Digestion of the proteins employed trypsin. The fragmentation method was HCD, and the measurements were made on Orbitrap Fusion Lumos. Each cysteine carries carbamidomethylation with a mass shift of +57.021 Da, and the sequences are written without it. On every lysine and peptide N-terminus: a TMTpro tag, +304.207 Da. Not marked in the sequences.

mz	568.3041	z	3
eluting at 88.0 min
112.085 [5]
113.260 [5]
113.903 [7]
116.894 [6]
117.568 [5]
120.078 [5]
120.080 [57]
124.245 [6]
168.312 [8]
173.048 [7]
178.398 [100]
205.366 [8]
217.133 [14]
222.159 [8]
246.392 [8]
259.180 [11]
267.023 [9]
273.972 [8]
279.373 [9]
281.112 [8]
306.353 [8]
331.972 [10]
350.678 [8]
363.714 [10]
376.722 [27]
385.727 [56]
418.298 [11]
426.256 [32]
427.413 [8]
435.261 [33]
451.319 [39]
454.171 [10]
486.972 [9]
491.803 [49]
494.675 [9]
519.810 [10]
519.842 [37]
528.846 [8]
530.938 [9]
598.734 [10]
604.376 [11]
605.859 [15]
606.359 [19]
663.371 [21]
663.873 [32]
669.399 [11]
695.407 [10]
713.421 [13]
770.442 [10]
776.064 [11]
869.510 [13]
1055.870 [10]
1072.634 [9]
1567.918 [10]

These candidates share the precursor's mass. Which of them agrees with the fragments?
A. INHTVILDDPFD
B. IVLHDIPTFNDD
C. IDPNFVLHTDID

A, i.e. INHTVILDDPFD.

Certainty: very high
Peak labels:
120.080,imm. F
385.727,b_4++
491.803,b_6++
435.261,b_5++
426.256,b_5-H2O++
663.873,b_9++ isotope
376.722,b_4-H2O++
663.371,b_9++
606.359,b_8++ isotope
605.859,b_8++
869.510,b_5
669.399,b_3
418.298,b_1
770.442,b_4
281.112,y_2